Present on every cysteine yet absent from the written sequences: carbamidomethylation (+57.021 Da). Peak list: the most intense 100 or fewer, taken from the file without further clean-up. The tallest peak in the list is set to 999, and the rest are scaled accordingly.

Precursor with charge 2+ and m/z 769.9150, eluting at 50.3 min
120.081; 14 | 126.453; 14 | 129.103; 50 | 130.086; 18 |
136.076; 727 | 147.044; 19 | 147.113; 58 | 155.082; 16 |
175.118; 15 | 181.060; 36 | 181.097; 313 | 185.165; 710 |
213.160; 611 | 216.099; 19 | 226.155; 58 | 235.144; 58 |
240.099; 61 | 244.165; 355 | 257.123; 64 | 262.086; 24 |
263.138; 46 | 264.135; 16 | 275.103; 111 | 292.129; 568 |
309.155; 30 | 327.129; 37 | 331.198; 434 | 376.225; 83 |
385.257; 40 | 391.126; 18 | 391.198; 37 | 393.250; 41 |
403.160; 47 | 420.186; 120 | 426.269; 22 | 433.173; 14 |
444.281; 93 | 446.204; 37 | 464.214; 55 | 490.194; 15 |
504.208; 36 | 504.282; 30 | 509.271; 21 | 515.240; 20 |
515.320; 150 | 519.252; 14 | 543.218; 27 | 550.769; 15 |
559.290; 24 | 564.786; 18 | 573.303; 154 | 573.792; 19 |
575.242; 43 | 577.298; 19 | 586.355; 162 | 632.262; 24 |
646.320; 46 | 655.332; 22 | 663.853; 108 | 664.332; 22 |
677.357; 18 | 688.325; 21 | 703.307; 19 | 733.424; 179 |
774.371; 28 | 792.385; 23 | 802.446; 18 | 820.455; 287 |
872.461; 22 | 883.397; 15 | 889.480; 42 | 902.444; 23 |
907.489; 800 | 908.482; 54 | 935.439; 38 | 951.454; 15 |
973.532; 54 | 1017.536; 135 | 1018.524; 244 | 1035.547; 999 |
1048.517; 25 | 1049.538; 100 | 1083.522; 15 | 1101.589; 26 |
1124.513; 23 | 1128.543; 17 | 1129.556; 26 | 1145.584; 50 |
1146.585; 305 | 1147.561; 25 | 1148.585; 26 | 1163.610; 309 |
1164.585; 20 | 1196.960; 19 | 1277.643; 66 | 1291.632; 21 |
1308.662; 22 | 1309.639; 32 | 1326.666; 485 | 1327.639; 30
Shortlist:
- IVYQQSSFAALSPK (confidence 0.99)
PTMs: none
Share of listed intensity explained: 81%
Bonds covered: 12 of 13
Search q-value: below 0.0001
Protein: Uncharacterized protein (SMACR_02812, A0A8S8ZVF3)
Protein positions: 437-450
Precursor neutral mass: 1537.815 Da
Order taken from the database: I1-V2
Interpreted peaks: y10 (1035.547), y9 (907.489), Y immonium (136.076), a2 (185.165), b2 (213.160), internal YQ (292.129), y12 (1326.666), y3 (331.198), y2 (244.165), y11 (1163.610), y11-NH3 (1146.585), y8 (820.455), y10-NH3 (1018.524), y7 (733.424), y6 (586.355), y11-H2O++ (573.303), y5 (515.320), y10-H2O (1017.536), internal YQQ (420.186), y4 (444.281), b3 (376.225), b12-H2O (1277.643), internal QQ (257.123), y1 (147.113), internal VY-CO (235.144), y2-H2O (226.155), y11-H2O (1145.584), y1-H2O (129.103), internal VY (263.138), y9-H2O (889.480), internal VYQ (391.198), y12-NH3 (1309.639), b4 (504.282), y12-H2O (1308.662), y12-NH3++ (655.332), y4-H2O (426.269), y10-H2O++ (509.271), y11-NH3++ (573.792), internal QS (216.099), y8-H2O (802.446), y1-NH3 (130.086), internal YQ-CO (264.135), F immonium (120.081)

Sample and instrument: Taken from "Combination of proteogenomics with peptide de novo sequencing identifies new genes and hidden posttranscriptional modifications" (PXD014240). Sample: Sordaria macrospora. Mycelium ground in liquid nitrogen, buffer extraction, ethanol precipitation, trypsin or GluC digestion; fractionated peptides on Ultimate 3000 nanoLC with Q Exactive HF, or unfractionated on Orbitrap Fusion Lumos for label-free quantification and PRM; PEAKS searches. Protease for the digest: trypsin.